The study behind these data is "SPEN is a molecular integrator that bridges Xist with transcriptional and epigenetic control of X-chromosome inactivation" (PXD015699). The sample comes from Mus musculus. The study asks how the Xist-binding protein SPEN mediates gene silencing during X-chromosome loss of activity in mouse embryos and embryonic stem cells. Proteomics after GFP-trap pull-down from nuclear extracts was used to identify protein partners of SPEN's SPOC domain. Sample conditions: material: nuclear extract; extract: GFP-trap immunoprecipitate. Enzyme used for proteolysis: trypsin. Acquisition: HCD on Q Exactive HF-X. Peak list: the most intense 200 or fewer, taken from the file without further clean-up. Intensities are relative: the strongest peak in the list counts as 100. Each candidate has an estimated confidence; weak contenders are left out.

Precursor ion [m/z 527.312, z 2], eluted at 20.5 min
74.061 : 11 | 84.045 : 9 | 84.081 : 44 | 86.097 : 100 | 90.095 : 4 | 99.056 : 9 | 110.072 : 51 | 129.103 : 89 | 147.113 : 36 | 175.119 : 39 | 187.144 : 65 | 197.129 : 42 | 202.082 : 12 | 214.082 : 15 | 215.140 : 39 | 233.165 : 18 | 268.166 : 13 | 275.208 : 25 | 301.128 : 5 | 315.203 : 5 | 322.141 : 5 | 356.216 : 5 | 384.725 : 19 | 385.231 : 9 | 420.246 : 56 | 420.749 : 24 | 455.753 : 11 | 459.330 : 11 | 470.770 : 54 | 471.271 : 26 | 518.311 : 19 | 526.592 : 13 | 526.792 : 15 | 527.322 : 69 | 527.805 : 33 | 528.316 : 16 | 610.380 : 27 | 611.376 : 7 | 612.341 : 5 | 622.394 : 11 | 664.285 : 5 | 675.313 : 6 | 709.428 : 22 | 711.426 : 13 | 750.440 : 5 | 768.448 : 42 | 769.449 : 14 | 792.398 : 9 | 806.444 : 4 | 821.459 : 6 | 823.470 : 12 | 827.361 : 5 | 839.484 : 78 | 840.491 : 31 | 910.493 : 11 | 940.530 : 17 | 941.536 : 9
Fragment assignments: 74.061 (immonium T), 84.081 (immonium K-NH3), 86.097 (immonium L/I), 110.072 (immonium H), 175.119 (y1), 187.144 (a2), 197.129 (b2-H2O), 215.140 (b2), 268.166 (b3-H2O), 356.216 (y6++), 384.725 (y7++), 385.231 (y7++ 13C), 420.246 (y8++), 420.749 (y8++ 13C), 470.770 (y9++), 471.271 (y9++ 13C), 518.311 (p-H2O++), 610.380 (y5), 711.426 (y6), 750.440 (y7-H2O), 768.448 (y7), 769.449 (y7 13C), 839.484 (y8), 840.491 (y8 13C), 940.530 (y9), 941.536 (y9 13C)
Peptide: LTAGTGHKLR, confident
Elemental formula: C45H80N16O13 | Monoisotopic mass: 1052.6091 Da | Bonds covered: 6 of 9 | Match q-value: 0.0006 | Protein match: Nuclear pore complex protein Nup160 (Nup160, Q9Z0W3) | Residues: 302-311 | Measured neutral mass: 1052.609 Da | Order taken from the database: G6-L9
Apparently also in the isolation window: GSSNSYAIKK [z=2] - 147.113 (y1), 275.208 (y2), 459.330 (y4), 622.394 (y5), 709.428 (y6), 823.470 (y7), 910.493 (y8)